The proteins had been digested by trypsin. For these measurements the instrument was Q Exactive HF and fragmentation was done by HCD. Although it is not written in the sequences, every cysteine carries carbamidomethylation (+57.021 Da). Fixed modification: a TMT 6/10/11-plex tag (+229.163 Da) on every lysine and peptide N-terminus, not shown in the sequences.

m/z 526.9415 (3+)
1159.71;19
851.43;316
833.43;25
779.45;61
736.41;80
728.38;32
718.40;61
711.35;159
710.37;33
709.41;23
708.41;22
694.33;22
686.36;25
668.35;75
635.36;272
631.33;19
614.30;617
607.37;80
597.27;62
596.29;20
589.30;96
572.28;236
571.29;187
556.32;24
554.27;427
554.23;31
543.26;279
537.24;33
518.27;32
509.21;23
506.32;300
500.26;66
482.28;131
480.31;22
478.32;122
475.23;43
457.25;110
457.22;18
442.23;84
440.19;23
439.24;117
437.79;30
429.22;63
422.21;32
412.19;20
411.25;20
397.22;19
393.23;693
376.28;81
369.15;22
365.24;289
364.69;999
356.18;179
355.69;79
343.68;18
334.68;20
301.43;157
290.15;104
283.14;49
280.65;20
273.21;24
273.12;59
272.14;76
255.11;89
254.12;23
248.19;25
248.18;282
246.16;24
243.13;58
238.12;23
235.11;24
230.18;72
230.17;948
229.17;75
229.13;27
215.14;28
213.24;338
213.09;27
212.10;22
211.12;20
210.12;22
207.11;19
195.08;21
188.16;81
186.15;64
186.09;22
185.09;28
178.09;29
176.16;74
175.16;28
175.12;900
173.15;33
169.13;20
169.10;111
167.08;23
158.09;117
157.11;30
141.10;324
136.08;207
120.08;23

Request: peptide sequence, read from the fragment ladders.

The 3+ precursor ion, m/z 526.9415, has neutral mass 1577.803 Da.

Beginning at water plus a proton (19.018), read the y ions from the C-terminus:
y1 175.12: +156.10 = R
y2 290.15: +115.03 = D
y ion 631.33: +341.18 = a gap (residues unknown)
y ion 728.38: +97.05 = P
What is left from the last y ion to MH+: 850.43 = a gap (residues unknown)

b ladder, starting at 1.007 for a proton, read from the N-terminus:
b1 393.23: +392.22 = Y with the terminal +229.16
b2 506.32: +113.09 = L/I
b3 635.36: +129.04 = E
b4 736.41: +101.05 = T
b5 851.43: +115.02 = D

Sequence with mass gaps: YLETDP<gap 341.18>DR. Mass does not tell L from I, so L stands for either.

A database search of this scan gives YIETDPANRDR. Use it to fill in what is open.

341.18 Da is ANR, whose residues add up to 341.181.
Its calculated mass is 1577.800 Da, and the precursor gives 1577.803.

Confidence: 0.99
Fragment annotation: y(1) (175.12), y(2) (290.15), y(4)(2+) (280.65), y(5) (631.33), y(6) (728.38), y(6)(2+) (364.69), b(1) (393.23), b(2) (506.32), b(3) (635.36), b(4) (736.41), b(5) (851.43), y(1)-H2O (157.11), y(1)-NH3 (158.09), y(2)-H2O (272.14), y(2)-NH3 (273.12), y(3)-NH3 (429.22), y(4)-NH3 (543.26), y(5)-NH3 (614.30), y(6)-H2O (710.37), y(6)-NH3 (711.35), y(6)-H2O(2+) (355.69), y(6)-NH3(2+) (356.18), b(4)-H2O (718.40), b(5)-H2O (833.43), a(1) (365.24), a(2) (478.32), a(3) (607.37), a(4) (708.41), internal PA-CO (141.10), internal PA (169.10), internal DP-CO (185.09), internal AN (186.09), internal DP (213.09), internal IE-CO (215.14), internal IE (243.13), internal PAN (283.14), internal PANR (439.24), internal ANRD (457.22), internal PANRD (554.27), imm. Y (136.08), tag ion (230.17)